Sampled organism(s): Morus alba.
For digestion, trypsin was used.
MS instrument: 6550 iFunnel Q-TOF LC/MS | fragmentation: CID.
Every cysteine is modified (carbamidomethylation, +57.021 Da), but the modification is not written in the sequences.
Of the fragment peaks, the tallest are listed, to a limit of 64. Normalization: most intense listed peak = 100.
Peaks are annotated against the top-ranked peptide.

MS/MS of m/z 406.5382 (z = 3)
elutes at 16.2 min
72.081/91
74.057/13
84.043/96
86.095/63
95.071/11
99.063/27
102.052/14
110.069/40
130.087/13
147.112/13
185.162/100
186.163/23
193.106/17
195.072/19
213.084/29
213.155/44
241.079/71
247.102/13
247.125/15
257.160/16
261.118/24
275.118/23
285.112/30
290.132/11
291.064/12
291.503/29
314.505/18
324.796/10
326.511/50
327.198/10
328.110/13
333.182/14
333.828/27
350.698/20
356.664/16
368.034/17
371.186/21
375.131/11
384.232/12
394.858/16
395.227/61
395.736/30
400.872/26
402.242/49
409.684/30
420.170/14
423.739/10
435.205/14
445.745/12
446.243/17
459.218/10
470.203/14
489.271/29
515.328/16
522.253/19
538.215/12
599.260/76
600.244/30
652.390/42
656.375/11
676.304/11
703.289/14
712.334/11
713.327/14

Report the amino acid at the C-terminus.
Arginine, R.

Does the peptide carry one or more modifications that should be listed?
Yes, record cyclisation to pyroglutamate on the N-terminus.

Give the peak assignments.
402.24: y3
515.33: y4
652.39: y5
395.23: y6++
445.75: y7++
489.27: y8++
326.51: y8+++
241.08: b2
328.11: b3
703.29: b6
522.25: b9++
257.16: y2-NH3
384.23: y3-H2O
84.04: a1
213.08: a2
72.08: imm. V
86.10: imm. L/I
110.07: imm. H

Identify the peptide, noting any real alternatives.
[Gln->pyro-Glu]-QESTHHIQVR
Posterior probability: 99%